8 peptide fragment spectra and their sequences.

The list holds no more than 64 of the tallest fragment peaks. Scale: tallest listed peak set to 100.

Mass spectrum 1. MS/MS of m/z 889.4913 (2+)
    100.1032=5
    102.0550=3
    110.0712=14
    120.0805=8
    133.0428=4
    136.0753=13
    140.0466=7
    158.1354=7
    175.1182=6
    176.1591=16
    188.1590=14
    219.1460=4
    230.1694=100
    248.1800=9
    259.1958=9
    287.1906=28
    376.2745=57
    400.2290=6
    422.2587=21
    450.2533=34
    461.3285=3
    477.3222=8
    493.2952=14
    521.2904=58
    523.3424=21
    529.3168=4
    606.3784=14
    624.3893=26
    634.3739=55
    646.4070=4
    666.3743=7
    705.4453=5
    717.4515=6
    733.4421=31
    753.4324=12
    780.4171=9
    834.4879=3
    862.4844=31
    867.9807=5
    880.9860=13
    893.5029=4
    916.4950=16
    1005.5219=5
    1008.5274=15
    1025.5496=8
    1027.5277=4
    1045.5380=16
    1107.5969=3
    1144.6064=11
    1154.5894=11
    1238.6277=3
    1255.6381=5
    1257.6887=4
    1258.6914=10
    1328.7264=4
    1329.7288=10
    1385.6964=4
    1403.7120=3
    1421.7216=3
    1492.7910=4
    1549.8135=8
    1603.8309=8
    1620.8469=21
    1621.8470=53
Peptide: [TMT6plex]-GYALVEYETFK[TMT6plex]
Assignment confidence: 99%
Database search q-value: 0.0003
Stretches of unproven order: none
Fragment matches:
m/z 230.1694: tag ion
m/z 521.2904: b3+
m/z 376.2745: y1+
m/z 634.3739: b4+
m/z 450.2533: b2+
m/z 862.4844: b6+
m/z 733.4421: b5+
m/z 287.1906: b1+
m/z 624.3893: y3+
m/z 523.3424: y2+
m/z 422.2587: a2+
m/z 916.4950: y5+
m/z 1045.5380: y6+
m/z 606.3784: y3-H2O+
m/z 493.2952: a3+
m/z 136.0753: imm(Y)
m/z 753.4324: y4+
m/z 1144.6064: y7+
m/z 1154.5894: b8+
m/z 259.1958: a1+
m/z 1025.5496: b7+
m/z 120.0805: imm(F)
m/z 705.4453: a5+
m/z 1255.6381: b9+
m/z 1257.6887: y8+
m/z 1328.7264: y9+
m/z 1027.5277: y6-H2O+
m/z 834.4879: a6+
m/z 102.0550: imm(E)

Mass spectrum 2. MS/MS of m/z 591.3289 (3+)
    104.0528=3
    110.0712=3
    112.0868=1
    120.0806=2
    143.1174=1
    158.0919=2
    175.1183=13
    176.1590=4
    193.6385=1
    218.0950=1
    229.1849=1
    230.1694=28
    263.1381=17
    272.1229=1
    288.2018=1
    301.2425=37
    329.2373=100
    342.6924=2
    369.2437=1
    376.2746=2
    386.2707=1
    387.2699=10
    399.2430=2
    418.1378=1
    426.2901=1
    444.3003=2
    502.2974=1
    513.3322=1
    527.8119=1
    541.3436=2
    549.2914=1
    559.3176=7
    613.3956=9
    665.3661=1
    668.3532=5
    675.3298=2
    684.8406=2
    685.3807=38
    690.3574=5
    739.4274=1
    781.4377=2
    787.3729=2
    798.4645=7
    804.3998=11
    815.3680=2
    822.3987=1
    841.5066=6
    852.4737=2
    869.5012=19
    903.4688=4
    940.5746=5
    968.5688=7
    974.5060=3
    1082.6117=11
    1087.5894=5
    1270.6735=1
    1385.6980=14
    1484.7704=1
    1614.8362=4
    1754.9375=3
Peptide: [TMT6plex]-RPSDIAVNMGDVIR
Assignment confidence: 99%
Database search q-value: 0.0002
Stretches of unproven order: P2-D4
Fragment matches:
m/z 685.3807: b4+
m/z 230.1694: tag ion
m/z 869.5012: b6+
m/z 1385.6980: b11+
m/z 175.1183: y1+
m/z 1082.6117: b8+
m/z 804.3998: y7+
m/z 387.2699: y3+
m/z 559.3176: y5+
m/z 968.5688: b7+
m/z 798.4645: b5+
m/z 841.5066: a6+
m/z 940.5746: a7+
m/z 690.3574: y6+
m/z 668.3532: b4-NH3+
m/z 1087.5894: y10+
m/z 903.4688: y8+
m/z 974.5060: y9+
m/z 104.0528: imm(M)
m/z 852.4737: b6-NH3+
m/z 781.4377: b5-NH3+
m/z 787.3729: y7-NH3+
m/z 684.8406: b11-NH3++
m/z 158.0919: y1-NH3+
m/z 288.2018: y2+
m/z 502.2974: y4+
m/z 1484.7704: b12+
m/z 193.6385: b1++
m/z 386.2707: b1+
m/z 418.1378: internal-NMGD
m/z 112.0868: imm(R-NH3)
m/z 1270.6735: b10+
m/z 272.1229: internal-GDV

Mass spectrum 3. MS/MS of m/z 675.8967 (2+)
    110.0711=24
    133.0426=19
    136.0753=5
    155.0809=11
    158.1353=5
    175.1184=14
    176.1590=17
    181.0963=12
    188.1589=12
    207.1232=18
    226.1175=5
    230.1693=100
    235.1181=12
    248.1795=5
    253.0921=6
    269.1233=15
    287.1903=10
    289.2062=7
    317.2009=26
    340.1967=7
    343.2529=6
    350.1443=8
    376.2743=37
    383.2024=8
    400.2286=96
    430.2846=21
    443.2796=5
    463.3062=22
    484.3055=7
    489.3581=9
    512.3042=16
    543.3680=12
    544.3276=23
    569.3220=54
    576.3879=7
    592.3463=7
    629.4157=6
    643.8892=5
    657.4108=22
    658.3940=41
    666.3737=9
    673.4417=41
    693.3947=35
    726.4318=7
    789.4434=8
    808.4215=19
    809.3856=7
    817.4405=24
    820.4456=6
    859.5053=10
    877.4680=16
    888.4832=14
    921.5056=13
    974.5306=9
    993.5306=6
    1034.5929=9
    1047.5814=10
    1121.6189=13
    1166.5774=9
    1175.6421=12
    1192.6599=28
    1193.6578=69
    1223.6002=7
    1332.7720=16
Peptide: [TMT6plex]-SLLDTESK[TMT6plex]
Assignment confidence: 99%
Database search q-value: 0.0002
Stretches of unproven order: none
Fragment matches:
m/z 230.1693: tag ion
m/z 658.3940: b4+
m/z 376.2743: y1+
m/z 693.3947: y4+
m/z 317.2009: b1+
m/z 463.3062: y2+
m/z 430.2846: b2+
m/z 808.4215: y5+
m/z 888.4832: b6+
m/z 921.5056: y6+
m/z 543.3680: b3+
m/z 1034.5929: y7+
m/z 592.3463: y3+
m/z 289.2062: a1+

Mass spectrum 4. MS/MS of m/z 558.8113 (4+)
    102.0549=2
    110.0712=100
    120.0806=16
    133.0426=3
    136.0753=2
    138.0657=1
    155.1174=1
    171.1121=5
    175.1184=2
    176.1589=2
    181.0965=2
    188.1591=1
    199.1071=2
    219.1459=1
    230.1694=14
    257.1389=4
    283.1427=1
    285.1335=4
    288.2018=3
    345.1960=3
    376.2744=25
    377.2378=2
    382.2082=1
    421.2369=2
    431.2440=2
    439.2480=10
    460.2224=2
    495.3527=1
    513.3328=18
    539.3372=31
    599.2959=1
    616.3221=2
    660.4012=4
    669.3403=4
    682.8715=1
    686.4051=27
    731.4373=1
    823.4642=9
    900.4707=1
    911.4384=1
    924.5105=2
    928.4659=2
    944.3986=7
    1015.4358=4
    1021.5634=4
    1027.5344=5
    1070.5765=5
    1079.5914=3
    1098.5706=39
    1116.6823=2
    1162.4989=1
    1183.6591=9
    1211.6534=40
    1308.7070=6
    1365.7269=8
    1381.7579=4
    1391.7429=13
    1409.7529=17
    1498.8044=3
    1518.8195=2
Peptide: [TMT6plex]-DDRPNTVAIPTHFYK[TMT6plex]
Assignment confidence: 99%
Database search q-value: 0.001
Stretches of unproven order: P4-T6
Fragment matches:
m/z 110.0712: imm(H)
m/z 1211.6534: b9+
m/z 1098.5706: b8+
m/z 539.3372: y2+
m/z 686.4051: y3+
m/z 376.2744: y1+
m/z 1409.7529: b11+
m/z 120.0806: imm(F)
m/z 230.1694: tag ion
m/z 1391.7429: b11-H2O+
m/z 823.4642: y4+
m/z 1183.6591: a9+
m/z 1308.7070: b10+
m/z 1027.5344: b7+
m/z 1070.5765: a8+
m/z 171.1121: internal-VA
m/z 257.1389: internal-HF-CO
m/z 1021.5634: y6+
m/z 285.1335: internal-HF
m/z 1381.7579: a11+
m/z 345.1960: b1+
m/z 136.0753: imm(Y)
m/z 928.4659: b6+
m/z 460.2224: b2+
m/z 181.0965: internal-PT-H2O
m/z 616.3221: b3+
m/z 924.5105: y5+
m/z 199.1071: internal-PT
m/z 599.2959: b3-NH3+
m/z 900.4707: a6+
m/z 911.4384: b6-NH3+

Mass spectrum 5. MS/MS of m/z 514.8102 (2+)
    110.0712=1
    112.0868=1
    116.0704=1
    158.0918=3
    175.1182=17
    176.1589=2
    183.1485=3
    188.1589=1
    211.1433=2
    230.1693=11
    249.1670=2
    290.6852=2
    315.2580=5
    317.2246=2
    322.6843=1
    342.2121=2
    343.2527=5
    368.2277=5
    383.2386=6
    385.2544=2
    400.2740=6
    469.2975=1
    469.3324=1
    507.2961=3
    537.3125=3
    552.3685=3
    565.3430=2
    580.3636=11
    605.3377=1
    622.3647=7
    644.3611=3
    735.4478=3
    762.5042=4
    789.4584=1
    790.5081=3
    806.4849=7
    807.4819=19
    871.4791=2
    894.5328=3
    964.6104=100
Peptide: [TMT6plex]-LGPM[Oxidation]PLR
Assignment confidence: 95%
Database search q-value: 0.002
Stretches of unproven order: P3-M4, P5-L6
Fragment matches:
m/z 175.1182: y1+
m/z 580.3636: b4-CH4SO+
m/z 230.1693: tag ion
m/z 622.3647: y6-CH4SO+
m/z 400.2740: b2+
m/z 315.2580: a1+
m/z 343.2527: b1+
m/z 368.2277: y3-NH3+
m/z 644.3611: b4+
m/z 158.0918: y1-NH3+
m/z 565.3430: y5-CH4SO+
m/z 385.2544: y3+
m/z 112.0868: imm(R-NH3)
m/z 469.3324: a3+

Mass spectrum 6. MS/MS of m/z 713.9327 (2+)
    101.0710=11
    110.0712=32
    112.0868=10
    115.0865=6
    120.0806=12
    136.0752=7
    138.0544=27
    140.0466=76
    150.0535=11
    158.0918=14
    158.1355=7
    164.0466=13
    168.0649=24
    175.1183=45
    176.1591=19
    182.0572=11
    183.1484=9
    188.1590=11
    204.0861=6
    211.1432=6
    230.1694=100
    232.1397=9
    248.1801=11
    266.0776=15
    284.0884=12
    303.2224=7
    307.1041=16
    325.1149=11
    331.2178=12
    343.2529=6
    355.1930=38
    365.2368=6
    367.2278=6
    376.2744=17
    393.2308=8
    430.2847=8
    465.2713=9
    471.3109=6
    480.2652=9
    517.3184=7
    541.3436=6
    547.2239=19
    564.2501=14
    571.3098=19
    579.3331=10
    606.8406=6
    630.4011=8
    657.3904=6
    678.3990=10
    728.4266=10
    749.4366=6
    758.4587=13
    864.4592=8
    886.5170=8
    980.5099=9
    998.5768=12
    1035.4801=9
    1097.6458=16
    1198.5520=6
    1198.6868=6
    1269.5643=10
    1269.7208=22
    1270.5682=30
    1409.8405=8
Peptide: [TMT6plex]-TVSLQQPIVGR
Assignment confidence: 90%
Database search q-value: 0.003
Stretches of unproven order: P7-V9
Fragment matches:
m/z 230.1694: tag ion
m/z 175.1183: y1+
m/z 158.0918: y1-NH3+
m/z 758.4587: b5+
m/z 331.2178: b1+
m/z 101.0710: imm(Q)
m/z 112.0868: imm(R-NH3)
m/z 232.1397: y2+
m/z 886.5170: b6+
m/z 630.4011: b4+
m/z 430.2847: b2+
m/z 517.3184: b3+
m/z 303.2224: a1+
m/z 541.3436: y5+

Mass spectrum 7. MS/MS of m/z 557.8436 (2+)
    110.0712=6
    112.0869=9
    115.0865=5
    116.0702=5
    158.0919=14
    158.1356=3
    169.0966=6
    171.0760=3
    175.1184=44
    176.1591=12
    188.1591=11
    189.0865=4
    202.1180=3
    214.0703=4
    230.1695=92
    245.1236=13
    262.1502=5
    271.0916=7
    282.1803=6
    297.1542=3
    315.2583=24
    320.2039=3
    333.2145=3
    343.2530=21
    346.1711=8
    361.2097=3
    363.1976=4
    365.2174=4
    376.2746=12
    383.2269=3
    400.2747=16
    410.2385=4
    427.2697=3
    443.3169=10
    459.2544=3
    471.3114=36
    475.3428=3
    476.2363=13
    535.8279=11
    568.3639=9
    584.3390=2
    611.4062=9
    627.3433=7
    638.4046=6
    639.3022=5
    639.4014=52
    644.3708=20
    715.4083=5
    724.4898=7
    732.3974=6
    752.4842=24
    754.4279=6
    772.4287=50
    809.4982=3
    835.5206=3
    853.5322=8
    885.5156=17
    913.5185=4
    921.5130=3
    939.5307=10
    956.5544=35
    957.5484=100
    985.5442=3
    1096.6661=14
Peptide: [TMT6plex]-IGAPALTSR
Assignment confidence: 99%
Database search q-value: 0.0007
Stretches of unproven order: none
Fragment matches:
m/z 230.1695: tag ion
m/z 639.4014: b5+
m/z 772.4287: y8+
m/z 175.1184: y1+
m/z 471.3114: b3+
m/z 315.2583: a1+
m/z 752.4842: b6+
m/z 343.2530: b1+
m/z 644.3708: y6+
m/z 400.2747: b2+
m/z 158.0919: y1-NH3+
m/z 245.1236: y2-NH3+
m/z 443.3169: a3+
m/z 568.3639: b4+
m/z 112.0869: imm(R-NH3)
m/z 611.4062: a5+
m/z 346.1711: y3-NH3+
m/z 853.5322: b7+
m/z 724.4898: a6+
m/z 627.3433: y6-NH3+
m/z 169.0966: internal-AP
m/z 282.1803: internal-PAL
m/z 262.1502: y2+
m/z 715.4083: y7+
m/z 363.1976: y3+
m/z 189.0865: internal-TS
m/z 297.1542: internal-GAPA
m/z 383.2269: internal-PALT
m/z 835.5206: b7-H2O+
m/z 459.2544: y4-NH3+
m/z 171.0760: internal-TS-H2O

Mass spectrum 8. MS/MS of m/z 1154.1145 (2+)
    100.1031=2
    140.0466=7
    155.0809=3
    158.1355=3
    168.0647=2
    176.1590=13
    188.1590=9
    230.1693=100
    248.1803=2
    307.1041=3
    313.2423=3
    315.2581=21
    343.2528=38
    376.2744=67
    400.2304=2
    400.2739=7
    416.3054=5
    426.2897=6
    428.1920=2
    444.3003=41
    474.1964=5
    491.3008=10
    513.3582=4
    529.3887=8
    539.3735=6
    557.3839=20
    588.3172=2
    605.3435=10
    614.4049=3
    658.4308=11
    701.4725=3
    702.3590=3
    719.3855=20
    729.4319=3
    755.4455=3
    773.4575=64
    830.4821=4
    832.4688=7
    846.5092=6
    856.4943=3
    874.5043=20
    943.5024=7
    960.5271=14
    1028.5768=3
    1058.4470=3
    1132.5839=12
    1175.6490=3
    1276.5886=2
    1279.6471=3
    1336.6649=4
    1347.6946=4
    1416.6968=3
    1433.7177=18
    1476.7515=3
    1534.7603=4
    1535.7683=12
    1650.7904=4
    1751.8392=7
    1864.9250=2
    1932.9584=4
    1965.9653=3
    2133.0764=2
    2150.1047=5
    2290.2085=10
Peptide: [TMT6plex]-LTITDTPGFGDQINNDK[TMT6plex]
Assignment confidence: 99%
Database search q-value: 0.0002
Stretches of unproven order: G10-D11
Fragment matches:
m/z 230.1693: tag ion
m/z 376.2744: y1+
m/z 773.4575: b5+
m/z 444.3003: b2+
m/z 343.2528: b1+
m/z 315.2581: a1+
m/z 874.5043: b6+
m/z 719.3855: y4+
m/z 557.3839: b3+
m/z 1433.7177: y11+
m/z 960.5271: y6+
m/z 1132.5839: y8+
m/z 658.4308: b4+
m/z 491.3008: y2+
m/z 605.3435: y3+
m/z 529.3887: a3+
m/z 832.4688: y5+
m/z 943.5024: y6-NH3+
m/z 846.5092: a6+
m/z 426.2897: b2-H2O+
m/z 539.3735: b3-H2O+
m/z 474.1964: internal-PGFGD
m/z 416.3054: a2+
m/z 1347.6946: b11+
m/z 1534.7603: y12+
m/z 1336.6649: y10+
m/z 755.4455: b5-H2O+
m/z 1416.6968: y11-NH3+
m/z 702.3590: y4-NH3+
m/z 856.4943: b6-H2O+
m/z 1175.6490: b9+
m/z 1279.6471: y9+
m/z 1028.5768: b8+
m/z 155.0809: internal-PG
m/z 588.3172: y3-NH3+

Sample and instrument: Sampled organism(s): Nematostella vectensis. Digest: trypsin. Tandem mass spectra were obtained on Q Exactive.